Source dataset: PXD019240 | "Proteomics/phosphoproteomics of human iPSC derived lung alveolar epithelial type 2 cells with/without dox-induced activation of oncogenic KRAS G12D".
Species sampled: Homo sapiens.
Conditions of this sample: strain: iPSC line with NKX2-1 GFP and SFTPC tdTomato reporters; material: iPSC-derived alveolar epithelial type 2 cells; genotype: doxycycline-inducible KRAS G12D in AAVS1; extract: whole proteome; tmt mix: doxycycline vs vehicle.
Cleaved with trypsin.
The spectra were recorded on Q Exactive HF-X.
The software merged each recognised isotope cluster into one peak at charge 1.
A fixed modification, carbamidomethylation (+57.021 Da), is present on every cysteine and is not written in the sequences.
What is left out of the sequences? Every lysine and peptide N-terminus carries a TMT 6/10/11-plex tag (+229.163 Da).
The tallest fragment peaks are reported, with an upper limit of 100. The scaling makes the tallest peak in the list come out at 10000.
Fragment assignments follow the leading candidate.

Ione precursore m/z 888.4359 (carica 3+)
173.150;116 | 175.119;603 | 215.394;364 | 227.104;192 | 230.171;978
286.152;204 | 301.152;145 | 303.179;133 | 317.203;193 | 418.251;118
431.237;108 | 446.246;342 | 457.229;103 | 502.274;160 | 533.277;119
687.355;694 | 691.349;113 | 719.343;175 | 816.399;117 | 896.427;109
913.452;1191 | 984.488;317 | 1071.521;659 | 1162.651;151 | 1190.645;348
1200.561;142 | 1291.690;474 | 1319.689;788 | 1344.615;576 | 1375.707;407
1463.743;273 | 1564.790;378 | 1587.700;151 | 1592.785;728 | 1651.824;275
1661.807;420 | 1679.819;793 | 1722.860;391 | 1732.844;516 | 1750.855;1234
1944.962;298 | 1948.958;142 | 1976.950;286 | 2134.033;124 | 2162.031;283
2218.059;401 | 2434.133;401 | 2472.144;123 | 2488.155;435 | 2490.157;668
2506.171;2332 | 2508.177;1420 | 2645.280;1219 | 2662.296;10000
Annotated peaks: 175.119: y1 +R | 303.179: y2 +Q | 431.237: y3 +Q | 502.274: y4 +A | 687.355: y6 +GQ | 816.399: y7 +E | 913.452: y8 +P | 457.229: y8++ | 984.488: y9 +A | 1071.521: y10 +S | 1200.561: y11 +E | 1344.615: y13 +GS | 1587.700: y15 +NE | 1944.962: y16 +K | 2218.059: y19 +SGE | 317.203: b1 +S | 446.246: b2 +E | 533.277: b3 +S | 719.343: b5 +GE | 1190.645: b7 +KN | 1319.689: b8 +E | 1463.743: b10 +GS | 1592.785: b11 +E | 1679.819: b12 +S | 1750.855: b13 +A | 1976.950: b15 +PE | 2162.031: b17 +GQ | 286.152: y2-NH3 | 896.427: y8-NH3 | 1661.807: b12-H2O | 1732.844: b13-H2O | 2472.144: b20-NH3 | 418.251: a2 | 691.349: a5 | 1162.651: a7 | 1291.690: a8 | 1564.790: a11 | 1651.824: a12 | 1722.860: a13 | 1948.958: a15 | 2134.033: a17 | 230.171: cleaved tag
Match: SESGEKNEGSESAPEGQAQQR, almost certain, 99%
Elemental formula: C101[13C]8H177N31[15N]2O44
Calculated mass: 2662.2836 Da
Cleavages seen: 17 of 20
Taxon: Homo sapiens
Precursor neutral mass: 2662.286 Da
Cleavage: one end was not made by the enzyme
Order taken from the database: G4-E5, G9-S10, G16-Q17